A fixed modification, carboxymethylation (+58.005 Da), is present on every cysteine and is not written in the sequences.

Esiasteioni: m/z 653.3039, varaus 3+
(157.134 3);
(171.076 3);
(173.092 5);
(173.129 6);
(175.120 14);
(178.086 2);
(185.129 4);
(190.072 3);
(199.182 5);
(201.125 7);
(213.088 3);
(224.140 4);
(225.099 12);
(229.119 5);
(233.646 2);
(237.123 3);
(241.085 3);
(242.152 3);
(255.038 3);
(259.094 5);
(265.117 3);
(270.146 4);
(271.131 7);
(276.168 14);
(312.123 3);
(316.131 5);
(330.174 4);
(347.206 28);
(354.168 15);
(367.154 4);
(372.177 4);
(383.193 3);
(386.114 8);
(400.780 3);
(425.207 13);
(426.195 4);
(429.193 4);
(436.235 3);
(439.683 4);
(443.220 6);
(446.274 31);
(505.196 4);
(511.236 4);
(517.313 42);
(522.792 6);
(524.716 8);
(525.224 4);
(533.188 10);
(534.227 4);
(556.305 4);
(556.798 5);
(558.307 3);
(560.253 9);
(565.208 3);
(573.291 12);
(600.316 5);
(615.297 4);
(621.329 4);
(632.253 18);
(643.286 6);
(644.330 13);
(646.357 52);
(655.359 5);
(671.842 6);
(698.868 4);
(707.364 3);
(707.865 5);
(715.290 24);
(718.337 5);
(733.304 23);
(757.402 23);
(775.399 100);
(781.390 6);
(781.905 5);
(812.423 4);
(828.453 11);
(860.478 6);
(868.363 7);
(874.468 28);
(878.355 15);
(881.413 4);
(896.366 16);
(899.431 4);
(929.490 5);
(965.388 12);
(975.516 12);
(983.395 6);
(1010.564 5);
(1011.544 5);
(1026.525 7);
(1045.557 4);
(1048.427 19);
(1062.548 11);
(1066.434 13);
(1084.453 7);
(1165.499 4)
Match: SHCFVTYSTVEEAVATR [0.99]
Chemical formula: C84H128N22O30S | Calculated mass: 1956.8887 Da | Precursor mass error: +0.6 ppm | Cleavages seen: 15 of 16 | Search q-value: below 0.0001 | Source protein: Apoptotic chromatin condensation inducer in the nucleus (Acin1, Q9JIX8) | Location: 1049-1065 | Organism: Mus musculus | Stretches of unproven order: S1-H2
Fragment matches: internal AT = 173.092; internal VT-CO = 173.129; y1 = 175.120; internal VT = 201.125; b2 = 225.099; internal VE = 229.119; internal EE-H2O = 241.085; internal AVA = 242.152; internal EE = 259.094; y2 = 276.168; y3 = 347.206; b6^2+ = 367.154; b3 = 386.114; b7-H2O^2+ = 439.683; y4 = 446.274; y5 = 517.313; b4 = 533.188; b5 = 632.253; y6 = 646.357; b6-H2O = 715.290; b6 = 733.304; y7 = 775.399; y8 = 874.468; b7-H2O = 878.355; b7 = 896.366; b8-H2O = 965.388; y9 = 975.516; b8 = 983.395; y10 = 1062.548; b9-H2O = 1066.434; b9 = 1084.453; b10-H2O = 1165.499

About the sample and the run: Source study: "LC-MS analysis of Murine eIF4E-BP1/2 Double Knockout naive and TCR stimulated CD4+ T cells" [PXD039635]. Material from Mus musculus was analysed. Enzyme used for proteolysis: trypsin. The spectra were recorded on Orbitrap Fusion.